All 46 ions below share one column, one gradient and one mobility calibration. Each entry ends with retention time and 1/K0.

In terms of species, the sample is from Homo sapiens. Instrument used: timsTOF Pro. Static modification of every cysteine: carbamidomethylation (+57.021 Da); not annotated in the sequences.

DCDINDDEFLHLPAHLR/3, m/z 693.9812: 66.6 min, 1/K0 0.931
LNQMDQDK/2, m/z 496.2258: 10.7 min, 1/K0 0.817
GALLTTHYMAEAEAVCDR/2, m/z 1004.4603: 56.6 min, 1/K0 1.202
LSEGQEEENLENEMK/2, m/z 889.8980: 47.9 min, 1/K0 1.096
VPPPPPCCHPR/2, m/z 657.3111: 20.3 min, 1/K0 0.922
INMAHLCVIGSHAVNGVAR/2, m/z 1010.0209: 50.4 min, 1/K0 1.249
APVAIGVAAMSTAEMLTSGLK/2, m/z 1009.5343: 102.7 min, 1/K0 1.224
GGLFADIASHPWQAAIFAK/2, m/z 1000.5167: 89.0 min, 1/K0 1.278
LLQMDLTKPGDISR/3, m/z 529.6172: 54.9 min, 1/K0 0.802
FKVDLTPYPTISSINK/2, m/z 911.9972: 68.3 min, 1/K0 1.140
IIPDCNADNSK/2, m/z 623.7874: 24.3 min, 1/K0 0.917
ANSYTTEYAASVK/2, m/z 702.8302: 35.0 min, 1/K0 0.990
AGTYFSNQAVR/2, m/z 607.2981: 33.8 min, 1/K0 0.893
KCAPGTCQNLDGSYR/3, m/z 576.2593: 25.4 min, 1/K0 0.817
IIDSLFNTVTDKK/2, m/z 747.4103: 57.3 min, 1/K0 1.072
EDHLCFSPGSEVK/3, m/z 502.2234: 40.5 min, 1/K0 0.782
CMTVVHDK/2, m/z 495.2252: 11.6 min, 1/K0 0.841
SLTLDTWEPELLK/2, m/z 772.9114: 84.3 min, 1/K0 1.051
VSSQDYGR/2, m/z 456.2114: 11.2 min, 1/K0 0.800
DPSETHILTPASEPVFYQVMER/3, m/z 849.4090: 80.0 min, 1/K0 0.976
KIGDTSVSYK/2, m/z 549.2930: 22.7 min, 1/K0 0.882
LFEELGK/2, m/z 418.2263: 44.1 min, 1/K0 0.784
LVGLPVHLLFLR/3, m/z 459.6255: 91.0 min, 1/K0 0.816
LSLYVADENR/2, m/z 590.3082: 46.5 min, 1/K0 0.919
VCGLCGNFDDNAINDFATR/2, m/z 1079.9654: 70.2 min, 1/K0 1.184
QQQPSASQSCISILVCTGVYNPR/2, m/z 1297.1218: 71.8 min, 1/K0 1.315
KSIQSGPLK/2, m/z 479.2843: 13.0 min, 1/K0 0.814
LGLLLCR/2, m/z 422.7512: 54.1 min, 1/K0 0.792
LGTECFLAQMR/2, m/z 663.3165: 60.5 min, 1/K0 0.949
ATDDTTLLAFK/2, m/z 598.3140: 57.7 min, 1/K0 0.920
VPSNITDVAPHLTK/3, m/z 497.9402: 48.2 min, 1/K0 0.796
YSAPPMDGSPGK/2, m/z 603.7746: 30.7 min, 1/K0 0.903
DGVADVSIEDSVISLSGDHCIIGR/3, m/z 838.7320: 84.8 min, 1/K0 1.079
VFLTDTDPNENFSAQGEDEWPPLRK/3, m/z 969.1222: 72.6 min, 1/K0 1.024
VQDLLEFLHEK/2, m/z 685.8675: 69.6 min, 1/K0 1.000
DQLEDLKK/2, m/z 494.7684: 23.7 min, 1/K0 0.842
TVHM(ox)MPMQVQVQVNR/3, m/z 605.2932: 44.9 min, 1/K0 0.826
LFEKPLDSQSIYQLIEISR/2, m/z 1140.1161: 89.4 min, 1/K0 1.312
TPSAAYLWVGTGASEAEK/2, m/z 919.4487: 62.2 min, 1/K0 1.132
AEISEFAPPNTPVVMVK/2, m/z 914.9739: 72.2 min, 1/K0 1.154
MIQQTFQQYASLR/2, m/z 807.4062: 60.2 min, 1/K0 1.060
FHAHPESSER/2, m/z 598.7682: 0.4 min, 1/K0 0.887
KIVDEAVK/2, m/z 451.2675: 17.3 min, 1/K0 0.817
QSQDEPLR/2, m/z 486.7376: 16.1 min, 1/K0 0.841
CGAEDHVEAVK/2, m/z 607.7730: 18.7 min, 1/K0 0.948
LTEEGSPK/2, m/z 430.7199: 9.7 min, 1/K0 0.805